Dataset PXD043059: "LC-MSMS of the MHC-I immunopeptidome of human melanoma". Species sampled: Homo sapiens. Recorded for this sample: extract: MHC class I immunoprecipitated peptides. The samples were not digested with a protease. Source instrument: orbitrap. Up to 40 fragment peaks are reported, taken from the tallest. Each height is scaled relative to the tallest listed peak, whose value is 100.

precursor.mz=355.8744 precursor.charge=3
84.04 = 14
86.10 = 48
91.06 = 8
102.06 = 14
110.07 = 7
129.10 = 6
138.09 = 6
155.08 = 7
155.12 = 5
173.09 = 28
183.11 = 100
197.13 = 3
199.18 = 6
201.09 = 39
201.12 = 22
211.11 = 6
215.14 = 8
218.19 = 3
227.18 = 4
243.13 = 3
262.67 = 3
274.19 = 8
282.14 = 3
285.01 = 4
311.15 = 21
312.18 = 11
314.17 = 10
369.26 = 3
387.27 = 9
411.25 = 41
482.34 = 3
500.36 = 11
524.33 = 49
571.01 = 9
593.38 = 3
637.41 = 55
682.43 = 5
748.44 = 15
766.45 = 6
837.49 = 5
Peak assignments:
y5 637.41
y4 524.33
immonium L/I 86.10
y3 411.25
int. AE 201.09
int. AE-CO 173.09
a2 201.12
y6-H2O 748.44
a1 102.06
immonium E-H2O 84.04
y2 312.18
int. AEL 314.17
int. EL-CO 215.14
immonium H 110.07
b2-H2O 211.11
int. LL-CO 199.18
y6 766.45
y7 837.49
int. LL 227.18
int. EL 243.13
int. LLVR 482.34
int. LVR 369.26
y4++ 262.67
b3-H2O 282.14
Best hit: EVAELLVRH
Match probability: 0.99
Mods: none; Chemical formula: C47H80N14O14; Cleavages seen: 6 of 8; Protein's organism: Homo sapiens; Precursor neutral mass: 1064.601 Da; Order taken from the database: E1-V2, R8-H9